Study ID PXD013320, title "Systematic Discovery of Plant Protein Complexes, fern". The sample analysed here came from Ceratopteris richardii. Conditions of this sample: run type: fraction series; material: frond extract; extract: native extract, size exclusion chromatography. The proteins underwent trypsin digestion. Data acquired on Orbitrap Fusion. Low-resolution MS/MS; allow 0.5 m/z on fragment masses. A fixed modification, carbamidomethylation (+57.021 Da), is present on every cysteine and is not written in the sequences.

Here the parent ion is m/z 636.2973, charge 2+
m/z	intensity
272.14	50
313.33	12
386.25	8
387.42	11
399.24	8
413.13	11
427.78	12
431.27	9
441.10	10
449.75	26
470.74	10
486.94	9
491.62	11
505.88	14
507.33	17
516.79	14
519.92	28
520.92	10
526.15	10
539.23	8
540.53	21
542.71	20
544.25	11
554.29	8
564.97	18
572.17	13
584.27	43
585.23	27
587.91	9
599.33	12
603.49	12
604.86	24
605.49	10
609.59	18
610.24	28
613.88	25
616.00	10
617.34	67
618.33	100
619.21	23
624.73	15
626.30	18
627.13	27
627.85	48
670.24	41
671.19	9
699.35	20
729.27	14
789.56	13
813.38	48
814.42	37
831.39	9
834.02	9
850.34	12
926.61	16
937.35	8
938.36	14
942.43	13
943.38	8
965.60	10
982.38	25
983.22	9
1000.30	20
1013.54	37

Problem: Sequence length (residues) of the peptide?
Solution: A total of 11 residues.

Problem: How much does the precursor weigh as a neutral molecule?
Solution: 1270.580 Da. Working: subtract the proton mass 1.00728 from the m/z, then multiply by 2.

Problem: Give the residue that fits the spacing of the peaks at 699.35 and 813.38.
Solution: The gap amounts to 114.03; the matching residue is asparagine (N) at residue mass 114.04.

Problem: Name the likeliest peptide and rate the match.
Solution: EESINDPTNPR
Match confidence: secure, 99%
Also possible: none

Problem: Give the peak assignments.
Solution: 272.14 [y2 +PR], 386.25 [y3 +N], 584.27 [y5 +PT], 699.35 [y6 +D], 813.38 [y7 +N], 1013.54 [y9 +SI], 507.33 [y9^2], 1000.30 [b9], 441.10 [b4-18], 670.24 [b6-18], 982.38 [b9-18], 431.27 [a4], 983.22 [b9-18 M+1]

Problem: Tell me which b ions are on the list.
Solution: b9.